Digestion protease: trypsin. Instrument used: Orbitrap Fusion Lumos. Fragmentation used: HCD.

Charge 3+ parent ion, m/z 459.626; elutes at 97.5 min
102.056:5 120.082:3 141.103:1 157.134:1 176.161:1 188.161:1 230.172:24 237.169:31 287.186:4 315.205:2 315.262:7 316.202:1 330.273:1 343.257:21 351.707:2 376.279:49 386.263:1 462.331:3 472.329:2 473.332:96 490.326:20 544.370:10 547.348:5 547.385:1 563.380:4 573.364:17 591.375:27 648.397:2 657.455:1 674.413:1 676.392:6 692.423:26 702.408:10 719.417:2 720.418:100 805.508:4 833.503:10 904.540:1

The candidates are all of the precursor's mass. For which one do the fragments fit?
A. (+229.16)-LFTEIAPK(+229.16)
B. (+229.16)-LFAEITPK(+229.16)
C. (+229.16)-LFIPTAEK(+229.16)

A - (+229.16)-LFTEIAPK(+229.16). Matching the b and y ions to the spectrum gives 11 for A, 6 for B and 3 for C.

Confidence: almost certain, 99%
Marked peaks:
mz,ion
102.056,E immonium
120.082,F immonium
230.172,intact tag
237.169,y_2^2
315.262,a_1
343.257,b_1
376.279,y_1
462.331,a_2
473.332,y_2
490.326,b_2
544.370,y_3
563.380,a_3
573.364,b_3-H2O
591.375,b_3
657.455,y_4
692.423,a_4
702.408,b_4-H2O
720.418,b_4
805.508,a_5
833.503,b_5
904.540,b_6